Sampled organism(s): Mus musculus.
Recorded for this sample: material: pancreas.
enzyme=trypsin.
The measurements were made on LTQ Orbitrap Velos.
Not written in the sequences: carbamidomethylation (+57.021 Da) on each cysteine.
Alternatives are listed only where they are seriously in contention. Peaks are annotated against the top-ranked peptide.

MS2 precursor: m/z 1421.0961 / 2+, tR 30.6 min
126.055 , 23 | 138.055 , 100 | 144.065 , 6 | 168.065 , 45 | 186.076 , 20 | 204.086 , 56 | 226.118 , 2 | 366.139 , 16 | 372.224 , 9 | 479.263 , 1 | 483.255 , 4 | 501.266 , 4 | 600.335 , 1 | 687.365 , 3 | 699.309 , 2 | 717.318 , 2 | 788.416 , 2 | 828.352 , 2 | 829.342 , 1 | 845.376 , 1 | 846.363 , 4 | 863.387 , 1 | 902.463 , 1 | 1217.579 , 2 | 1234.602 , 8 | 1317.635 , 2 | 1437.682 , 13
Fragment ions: y3 +PQK 372.224, y4 +E 501.266, y5 +V 600.335, y6 +S 687.365, y7 +T 788.416, y8 +N 902.463, b8 863.387, y4-18 483.255, b7-17 717.318, b8-18 845.376, b8-17 846.363, ox HexNAc fragment 138.055, ox HexNAc fragment 144.065, ox HexNAc-2H2O 168.065, ox HexNAc-H2O 186.076, ox HexNAc 204.086, ox HexHexNAc 366.139, Y0 1234.602, Y1 1437.682, internal PQ 226.118
Putative peptide: FANNTSVEPQK carrying about 1607 Da of N-glycan of unsettled composition, strong, 90%
Neutral mass: 2840.178 Da